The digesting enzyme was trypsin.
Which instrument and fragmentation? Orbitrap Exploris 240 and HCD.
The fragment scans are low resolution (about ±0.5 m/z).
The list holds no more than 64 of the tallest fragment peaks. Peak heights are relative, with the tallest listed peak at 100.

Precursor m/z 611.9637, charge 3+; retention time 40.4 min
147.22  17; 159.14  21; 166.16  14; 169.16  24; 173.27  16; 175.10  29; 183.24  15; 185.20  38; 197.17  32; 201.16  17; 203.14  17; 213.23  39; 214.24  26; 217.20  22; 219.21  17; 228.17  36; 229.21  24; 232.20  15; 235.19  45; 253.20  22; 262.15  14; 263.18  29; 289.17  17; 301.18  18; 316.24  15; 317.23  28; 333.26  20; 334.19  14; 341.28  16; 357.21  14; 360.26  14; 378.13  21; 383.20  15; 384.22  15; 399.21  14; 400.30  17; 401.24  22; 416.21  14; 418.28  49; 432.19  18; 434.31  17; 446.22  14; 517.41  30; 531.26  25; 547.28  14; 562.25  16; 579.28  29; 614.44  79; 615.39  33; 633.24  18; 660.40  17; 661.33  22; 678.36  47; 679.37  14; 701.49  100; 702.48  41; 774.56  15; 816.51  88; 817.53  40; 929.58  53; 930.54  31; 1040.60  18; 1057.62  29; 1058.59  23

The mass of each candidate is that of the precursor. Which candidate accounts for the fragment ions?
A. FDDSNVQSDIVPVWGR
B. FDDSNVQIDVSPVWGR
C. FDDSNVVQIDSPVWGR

C. b and y ions matched in the spectrum: 10 for A, 11 for B and 13 for C.

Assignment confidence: 99%
Assigned peaks:
| m/z | ion |
|---|---|
| 175.10 | y1 +R |
| 232.20 | y2 +G |
| 418.28 | y3 +W |
| 517.41 | y4 +V |
| 614.44 | y5 +P |
| 701.49 | y6 +S |
| 816.51 | y7 +D |
| 929.58 | y8 +I |
| 1057.62 | y9 +Q |
| 263.18 | b2 +FD |
| 378.13 | b3 +D |
| 579.28 | b5 +SN |
| 678.36 | b6 +V |
| 400.30 | y3-18 |
| 401.24 | y3-17 |
| 1040.60 | y9-17 |
| 562.25 | b5-17 |
| 661.33 | b6-17 |
| 235.19 | a2 |
| 159.14 | imm. W |
| 615.39 | y5 isotope |
| 679.37 | b6 isotope |
| 702.48 | y6 isotope |
| 817.53 | y7 isotope |
| 930.54 | y8 isotope |
| 1058.59 | y9 isotope |